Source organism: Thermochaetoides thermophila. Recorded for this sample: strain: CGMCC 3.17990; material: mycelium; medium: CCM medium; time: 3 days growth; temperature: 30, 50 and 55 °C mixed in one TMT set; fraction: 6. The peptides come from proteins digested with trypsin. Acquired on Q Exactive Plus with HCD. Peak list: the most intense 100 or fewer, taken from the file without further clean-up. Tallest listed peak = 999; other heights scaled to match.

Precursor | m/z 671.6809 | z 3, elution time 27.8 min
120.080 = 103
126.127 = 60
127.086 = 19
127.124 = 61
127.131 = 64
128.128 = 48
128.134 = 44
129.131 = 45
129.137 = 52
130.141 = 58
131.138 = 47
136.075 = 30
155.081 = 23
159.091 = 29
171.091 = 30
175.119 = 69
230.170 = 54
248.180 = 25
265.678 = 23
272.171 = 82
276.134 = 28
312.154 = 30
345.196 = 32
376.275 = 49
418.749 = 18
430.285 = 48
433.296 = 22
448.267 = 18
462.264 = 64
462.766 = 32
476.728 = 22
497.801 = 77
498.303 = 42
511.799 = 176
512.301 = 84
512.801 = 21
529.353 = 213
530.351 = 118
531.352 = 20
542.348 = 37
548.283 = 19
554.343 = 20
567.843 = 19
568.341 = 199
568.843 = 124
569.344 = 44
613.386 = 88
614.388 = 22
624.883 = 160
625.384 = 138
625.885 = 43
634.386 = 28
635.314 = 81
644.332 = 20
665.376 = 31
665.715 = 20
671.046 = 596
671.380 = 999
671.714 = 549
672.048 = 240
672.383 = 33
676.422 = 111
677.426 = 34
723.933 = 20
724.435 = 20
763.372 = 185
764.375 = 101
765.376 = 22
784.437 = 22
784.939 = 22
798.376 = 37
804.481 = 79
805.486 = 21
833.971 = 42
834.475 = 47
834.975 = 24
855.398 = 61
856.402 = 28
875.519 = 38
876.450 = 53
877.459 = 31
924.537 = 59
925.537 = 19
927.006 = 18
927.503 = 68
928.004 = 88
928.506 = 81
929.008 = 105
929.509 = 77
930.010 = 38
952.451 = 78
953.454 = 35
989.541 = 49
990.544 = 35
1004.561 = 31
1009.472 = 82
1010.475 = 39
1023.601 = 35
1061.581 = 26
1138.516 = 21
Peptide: (+229.16)-SLVFQAEGPGYSFEPR 0.99
Formula: C90[13C]4H138N21[15N]O27 | Mass error: +0.1 ppm | Intensity explained: 25% | Cleavages seen: 13 of 15 | Protein: Mannan endo-1,6-alpha-mannosidase (CTHT_0000200, G0RXS3) | Position in protein: 109-124 | Neutral mass: 2012.021 Da | Order not shown by the fragments: S1-L2, F13-E14
Fragment annotation: 175.119 is y1 | 272.171 is y2 | 548.283 is y4 | 635.314 is y5 | 798.376 is y6 | 855.398 is y7 | 952.451 is y8 | 476.728 is y8++ | 1009.472 is y9 | 1138.516 is y10 | 430.285 is b2 | 529.353 is b3 | 676.422 is b4 | 804.481 is b5 | 875.519 is b6 | 1004.561 is b7 | 1061.581 is b8 | 120.080 is Imm-F | 136.075 is Imm-Y | 230.170 is intact tag | 126.127 is reporter | 127.124 is reporter | 127.131 is reporter | 128.128 is reporter | 128.134 is reporter | 129.131 is reporter | 129.137 is reporter | 130.141 is reporter | 131.138 is reporter | 677.426 is b4 isotope | 805.486 is b5 isotope | 856.402 is y7 isotope | 953.454 is y8 isotope | 1010.475 is y9 isotope